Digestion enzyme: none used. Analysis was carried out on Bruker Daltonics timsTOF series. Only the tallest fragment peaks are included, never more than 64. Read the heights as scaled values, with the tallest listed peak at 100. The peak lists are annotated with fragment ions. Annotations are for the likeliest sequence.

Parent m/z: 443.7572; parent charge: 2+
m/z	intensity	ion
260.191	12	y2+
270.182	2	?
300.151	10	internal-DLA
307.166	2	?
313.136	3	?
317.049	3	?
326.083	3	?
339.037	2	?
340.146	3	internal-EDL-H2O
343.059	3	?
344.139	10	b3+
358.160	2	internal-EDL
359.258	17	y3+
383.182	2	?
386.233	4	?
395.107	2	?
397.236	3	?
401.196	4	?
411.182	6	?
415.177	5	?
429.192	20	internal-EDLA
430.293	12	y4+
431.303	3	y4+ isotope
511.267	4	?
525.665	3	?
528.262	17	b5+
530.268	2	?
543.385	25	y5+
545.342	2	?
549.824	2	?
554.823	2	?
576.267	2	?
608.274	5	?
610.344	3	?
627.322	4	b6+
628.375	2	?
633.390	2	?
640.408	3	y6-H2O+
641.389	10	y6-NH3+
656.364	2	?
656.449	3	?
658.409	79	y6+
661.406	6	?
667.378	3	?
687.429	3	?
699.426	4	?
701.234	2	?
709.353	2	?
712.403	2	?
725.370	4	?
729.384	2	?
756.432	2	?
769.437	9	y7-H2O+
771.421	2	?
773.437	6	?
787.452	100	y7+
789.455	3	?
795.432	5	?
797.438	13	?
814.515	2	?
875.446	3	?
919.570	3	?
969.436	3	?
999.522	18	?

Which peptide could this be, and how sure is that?
VEDLAVKL
Chance of being right: 0.90

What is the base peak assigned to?
m/z 787.452, ion y7+, the last 7 residues (EDLAVKL), charge 1+.